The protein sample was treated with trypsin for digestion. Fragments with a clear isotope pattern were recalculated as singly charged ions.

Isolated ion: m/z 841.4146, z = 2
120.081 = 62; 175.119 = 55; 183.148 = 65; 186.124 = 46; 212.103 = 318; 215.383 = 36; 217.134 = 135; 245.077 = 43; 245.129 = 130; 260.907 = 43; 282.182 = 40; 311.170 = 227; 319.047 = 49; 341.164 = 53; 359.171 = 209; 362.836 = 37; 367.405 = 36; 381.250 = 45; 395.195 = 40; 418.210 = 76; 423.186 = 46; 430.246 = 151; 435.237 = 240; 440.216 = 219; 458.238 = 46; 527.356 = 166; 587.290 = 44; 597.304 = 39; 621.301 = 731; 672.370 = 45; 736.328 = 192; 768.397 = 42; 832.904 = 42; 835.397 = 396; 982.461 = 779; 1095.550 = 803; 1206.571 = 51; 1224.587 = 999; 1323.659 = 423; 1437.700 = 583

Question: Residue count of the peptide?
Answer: Residues: 14.

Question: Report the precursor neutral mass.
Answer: 1680.815 Da, which is the difference m/z − 1.00728 multiplied by 2.

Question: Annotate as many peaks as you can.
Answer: [(175.119, "y1"), (435.237, "y3"), (621.301, "y5"), (736.328, "y6"), (835.397, "y7"), (982.461, "y8"), (1095.550, "y9"), (1224.587, "y10"), (1323.659, "y11"), (1437.700, "y12"), (245.129, "b2"), (359.171, "b3"), (458.238, "b4"), (587.290, "b5"), (418.210, "y3-NH3"), (1206.571, "y10-H2O"), (341.164, "b3-H2O"), (217.134, "a2"), (430.246, "a4"), (832.904, "precursor-NH3²⁺"), (212.103, "int(PN)"), (311.170, "int(PNV)"), (440.216, "int(PNVE)"), (120.081, "Imm-F")]

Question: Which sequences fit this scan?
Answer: {"FPNVELFVDGEPYR": "99%"}

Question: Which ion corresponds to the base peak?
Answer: For m/z 1224.587, the assignment is y10: the last 10 residues (ELFVDGEPYR), charge 1+.

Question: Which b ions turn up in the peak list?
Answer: b2, b3, b4 and b5.

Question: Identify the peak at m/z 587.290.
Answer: The peak at m/z 587.290 is the ion b5, which here means the first 5 residues (FPNVE), charge 1+.